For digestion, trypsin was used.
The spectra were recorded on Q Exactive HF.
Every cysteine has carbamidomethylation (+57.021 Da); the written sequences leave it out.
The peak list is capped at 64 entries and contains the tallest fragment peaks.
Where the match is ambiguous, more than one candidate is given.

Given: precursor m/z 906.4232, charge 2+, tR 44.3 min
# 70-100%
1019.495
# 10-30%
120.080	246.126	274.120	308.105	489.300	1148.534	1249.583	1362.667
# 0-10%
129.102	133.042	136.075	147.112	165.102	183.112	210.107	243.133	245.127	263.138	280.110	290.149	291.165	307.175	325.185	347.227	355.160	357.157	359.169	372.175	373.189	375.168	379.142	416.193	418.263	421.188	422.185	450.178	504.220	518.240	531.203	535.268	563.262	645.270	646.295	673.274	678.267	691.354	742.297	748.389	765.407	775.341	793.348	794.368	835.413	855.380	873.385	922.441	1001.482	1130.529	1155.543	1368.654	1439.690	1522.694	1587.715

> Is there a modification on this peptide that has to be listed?
Modifications to report: none.

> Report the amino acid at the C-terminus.
K, lysine.

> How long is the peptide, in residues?
Residue count: 18.

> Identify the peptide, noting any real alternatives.
AAFCLTEPSSGSDAASIK, very strong, 99%

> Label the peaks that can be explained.
Imm-F = 120.080; y(1)-H2O = 129.102; Imm-C(cam) = 133.042; y(1) = 147.112; int CL-CO = 246.126; int CL = 274.120; int FC-CO = 280.110; b(3) = 290.149; int FC = 308.105; y(3) = 347.227; int CLT-H2O = 357.157; int CLT = 375.168; int AFC = 379.142; y(4) = 418.263; int FCL = 421.188; a(4) = 422.185; b(4) = 450.178; y(5) = 489.300; int PSSGSD = 531.203; a(5) = 535.268; b(5) = 563.262; b(6)-H2O = 646.295; y(7) = 691.354; b(7)-H2O = 775.341; b(7) = 793.348; y(9) = 835.413; y(10) = 922.441; y(11)-H2O = 1001.482; y(11) = 1019.495; y(12)-H2O = 1130.529; y(12) = 1148.534; y(13) = 1249.583; y(14) = 1362.667; y(15) = 1522.694